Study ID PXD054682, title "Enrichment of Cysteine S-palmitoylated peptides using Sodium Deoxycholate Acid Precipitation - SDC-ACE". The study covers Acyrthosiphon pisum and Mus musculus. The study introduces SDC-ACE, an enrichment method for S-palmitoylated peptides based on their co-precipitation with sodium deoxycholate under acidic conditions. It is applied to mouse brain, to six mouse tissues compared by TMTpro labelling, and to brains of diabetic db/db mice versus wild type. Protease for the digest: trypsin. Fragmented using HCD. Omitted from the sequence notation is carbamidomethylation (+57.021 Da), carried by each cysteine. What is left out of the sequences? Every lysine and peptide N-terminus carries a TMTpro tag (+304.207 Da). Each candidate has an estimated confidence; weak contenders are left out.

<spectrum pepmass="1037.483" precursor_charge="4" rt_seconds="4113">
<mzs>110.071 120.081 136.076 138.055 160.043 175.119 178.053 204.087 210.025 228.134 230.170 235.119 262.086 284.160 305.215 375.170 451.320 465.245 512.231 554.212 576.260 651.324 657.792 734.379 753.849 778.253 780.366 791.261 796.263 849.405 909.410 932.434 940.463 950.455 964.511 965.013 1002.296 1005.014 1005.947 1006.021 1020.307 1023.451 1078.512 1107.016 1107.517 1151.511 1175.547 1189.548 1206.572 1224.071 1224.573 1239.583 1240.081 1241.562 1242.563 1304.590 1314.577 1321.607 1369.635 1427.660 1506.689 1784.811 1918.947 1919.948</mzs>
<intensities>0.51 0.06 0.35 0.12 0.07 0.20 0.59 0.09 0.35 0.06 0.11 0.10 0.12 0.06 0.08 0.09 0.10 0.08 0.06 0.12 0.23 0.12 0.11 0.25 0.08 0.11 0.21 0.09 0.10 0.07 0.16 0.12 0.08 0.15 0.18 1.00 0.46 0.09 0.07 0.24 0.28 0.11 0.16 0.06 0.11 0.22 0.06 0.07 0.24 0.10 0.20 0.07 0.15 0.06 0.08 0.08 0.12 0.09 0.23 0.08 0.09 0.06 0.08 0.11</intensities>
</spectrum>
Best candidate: CWEENQYLLCPHSATAVNYHYQQTDSGQSSIR (prob. 0.99)
Chemical formula: C172[13C]7H265N49[15N]2O59S2
Bond coverage: 20 of 31
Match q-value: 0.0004
Protein match: Threonine synthase-like 2 (Thnsl2, Q80W22)
Protein's organism: Mus musculus
Order taken from the database: L9-C10, S13-N18, S26-I31
Annotation:
ion	m/z
imm. H	110.071
imm. Y	136.076
y(1)	175.119
tag ion	305.215
b(1)	465.245
b(2)	651.324
y(7)	734.379
y(13)^2+	753.849
b(3)	780.366
y(8)	849.405
b(4)	909.410
y(9)	950.455
b(5)	1023.451
y(10)	1078.512
y(20)^2+	1107.016
y(20)^2+ 13C	1107.517
b(6)	1151.511
y(21)^2+	1175.547
y(11)-NH3	1189.548
y(11)	1206.572
y(22)^2+	1224.071
y(22)^2+ 13C	1224.573
b(18)^2+	1239.583
b(18)^2+ 13C	1240.081
b(7)	1314.577
y(12)	1369.635
b(8)	1427.660
y(13)	1506.689